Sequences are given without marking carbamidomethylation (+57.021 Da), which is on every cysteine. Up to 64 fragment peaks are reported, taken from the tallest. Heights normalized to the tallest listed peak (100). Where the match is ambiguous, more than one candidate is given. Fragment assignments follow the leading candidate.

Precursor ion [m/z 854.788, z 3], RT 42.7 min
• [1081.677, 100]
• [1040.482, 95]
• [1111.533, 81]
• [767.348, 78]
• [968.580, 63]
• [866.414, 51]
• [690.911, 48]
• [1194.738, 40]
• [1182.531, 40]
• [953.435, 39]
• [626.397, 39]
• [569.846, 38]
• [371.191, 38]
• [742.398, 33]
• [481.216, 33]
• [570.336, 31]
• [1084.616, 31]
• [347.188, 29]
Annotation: 347.188 = y3 | 767.348 = y7 | 866.414 = y8 | 953.435 = y9 | 1040.482 = y10 | 1111.533 = y11 | 1182.531 = y12 | 968.580 = b9 | 1081.677 = b10 | 1194.738 = b11 | 626.397 = b12++ | 690.911 = b13++ | 371.191 = internal LGEA
Candidates:
1) LITQDKVVAILGEAASSVSMAMAEK	0.90
PTMs: none
Calculated monoisotopic mass: 2561.3445 Da
Protein: Receptor family ligand-binding protein (MXAN_1151, Q1DD62)
Location: 68-92
Protein's organism: Myxococcus xanthus

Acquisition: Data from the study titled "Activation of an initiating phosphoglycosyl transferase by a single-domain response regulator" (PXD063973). Source species: Myxococcus xanthus DK 1622. The sample: strain: DK1622 background; material: cells. Proteolytic enzyme: trypsin. Peptides were fragmented with HCD and the spectra were recorded on Orbitrap Exploris 480.